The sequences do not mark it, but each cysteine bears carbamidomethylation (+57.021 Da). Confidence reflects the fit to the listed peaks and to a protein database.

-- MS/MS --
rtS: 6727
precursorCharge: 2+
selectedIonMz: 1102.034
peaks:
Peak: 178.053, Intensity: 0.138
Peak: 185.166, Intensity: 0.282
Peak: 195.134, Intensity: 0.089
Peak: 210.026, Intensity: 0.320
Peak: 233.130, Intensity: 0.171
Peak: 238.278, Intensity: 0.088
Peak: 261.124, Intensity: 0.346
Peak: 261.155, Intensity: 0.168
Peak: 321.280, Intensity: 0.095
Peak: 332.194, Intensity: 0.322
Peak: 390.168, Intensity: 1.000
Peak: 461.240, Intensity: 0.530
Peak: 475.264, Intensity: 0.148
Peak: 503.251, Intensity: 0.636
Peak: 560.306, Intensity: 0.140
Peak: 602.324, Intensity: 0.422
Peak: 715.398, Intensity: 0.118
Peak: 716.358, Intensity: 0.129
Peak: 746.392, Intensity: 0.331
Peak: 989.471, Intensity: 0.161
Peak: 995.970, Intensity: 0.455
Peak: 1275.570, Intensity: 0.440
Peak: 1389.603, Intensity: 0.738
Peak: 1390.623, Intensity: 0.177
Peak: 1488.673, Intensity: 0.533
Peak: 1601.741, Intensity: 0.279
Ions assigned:
| m/z | ion |
|---|---|
| 261.155 | y3 +GGK |
| 332.194 | y4 +A |
| 461.240 | y5 +E |
| 560.306 | y6 +V |
| 746.392 | y7 +W |
| 989.471 | y10 +GDA |
| 1275.570 | y13 +GDN |
| 1389.603 | y14 +N |
| 1488.673 | y15 +V |
| 1601.741 | y16 +I |
| 995.970 | y19^2+ +PYE |
| 602.324 | b5 |
| 715.398 | b6 +I |
| 185.166 | a2 |
| 233.130 | int. PY-CO |
| 261.124 | int. PY |
| 390.168 | int. PYE |
| 503.251 | int. PYEI |
Potential peptides:
* LVPYEIVNGDNGDAWVEAGGK | 99%
PTMs: none; Calculated mass: 2202.0593 Da; Explained intensity: 86%; Bonds covered: 11 of 20; Order taken from the database: L1-V2, P3-E5, G9-N11, G12-A14, G19-K21

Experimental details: The proteins underwent trypsin digestion. Tandem mass spectra were obtained on Q Exactive.